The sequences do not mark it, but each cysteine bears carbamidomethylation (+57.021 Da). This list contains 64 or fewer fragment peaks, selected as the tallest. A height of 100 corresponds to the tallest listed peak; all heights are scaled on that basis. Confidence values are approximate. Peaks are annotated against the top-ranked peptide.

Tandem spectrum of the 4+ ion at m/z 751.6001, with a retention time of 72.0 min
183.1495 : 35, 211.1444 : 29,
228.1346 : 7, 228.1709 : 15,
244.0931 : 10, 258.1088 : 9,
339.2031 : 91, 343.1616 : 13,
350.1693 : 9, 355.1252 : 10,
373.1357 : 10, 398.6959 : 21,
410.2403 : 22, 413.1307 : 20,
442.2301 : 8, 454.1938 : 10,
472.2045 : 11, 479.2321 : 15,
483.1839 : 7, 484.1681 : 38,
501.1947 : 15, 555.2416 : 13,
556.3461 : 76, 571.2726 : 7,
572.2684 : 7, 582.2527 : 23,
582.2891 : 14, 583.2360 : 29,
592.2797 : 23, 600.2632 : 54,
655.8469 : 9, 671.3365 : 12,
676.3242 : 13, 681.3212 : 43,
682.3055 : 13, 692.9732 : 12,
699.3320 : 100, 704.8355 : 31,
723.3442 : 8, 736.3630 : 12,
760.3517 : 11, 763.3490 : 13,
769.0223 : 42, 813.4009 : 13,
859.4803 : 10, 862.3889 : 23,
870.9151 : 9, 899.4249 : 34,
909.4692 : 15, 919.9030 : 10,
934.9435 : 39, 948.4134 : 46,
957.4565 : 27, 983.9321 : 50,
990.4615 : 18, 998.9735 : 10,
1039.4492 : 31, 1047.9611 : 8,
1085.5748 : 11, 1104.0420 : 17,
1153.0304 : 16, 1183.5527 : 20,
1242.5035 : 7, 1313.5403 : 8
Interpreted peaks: {"556.3461": "y5+", "723.3442": "y6+ +S[+79.9663]", "957.4565": "y8+ +PH", "479.2321": "y8++", "1183.5527": "y10+ +PE", "592.2797": "y10++", "676.3242": "y12++ +PA", "704.8355": "y13++ +G", "862.3889": "y16++ +GEE", "919.9030": "y17++ +D", "948.4134": "y18++ +G", "983.9321": "y19++ +A", "1047.9611": "y20++ +Q", "1153.0304": "y22++ +PL", "769.0223": "y22+++", "258.1088": "b2+ +QE", "859.4803": "y8-H3PO4+", "1085.5748": "y10-H3PO4+", "655.8469": "y13-H3PO4++", "760.3517": "y14-H2O++", "813.4009": "y16-H3PO4++", "870.9151": "y17-H3PO4++", "899.4249": "y18-H3PO4++", "934.9435": "y19-H3PO4++", "998.9735": "y20-H3PO4++", "1039.4492": "y20-NH3++", "1104.0420": "y22-H3PO4++", "355.1252": "b3-NH3+", "483.1839": "b5-NH3+", "582.2527": "b6-NH3+", "681.3212": "b7-NH3+", "183.1495": "int(PL-CO)", "211.1444": "int(PL)", "228.1346": "int(GAV)", "244.0931": "int(EN)", "339.2031": "int(PLQ)", "373.1357": "int(GEEG)", "410.2403": "int(PLQA)", "582.2891": "int(PLQAGD)"}
Best candidate: QENGAVVPLQAGDGEEGPAPEPHS[+79.9663]PPSKK via the M+1 peak
Confidence: probable
Next best: -
PTMs: phosphorylation on S24
Explained intensity: 65%
Bonds covered: 13 of 28

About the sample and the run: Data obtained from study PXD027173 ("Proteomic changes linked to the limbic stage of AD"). The sample is from Homo sapiens. Sample details: material: brain tissue, hippocampal formation; clinical group: Alzheimer's disease (Braak stage III-IV); extract: Fe(III)-IMAC phosphopeptide enrichment. Digest: trypsin. Instrument = Q Exactive HF; fragmentation = HCD.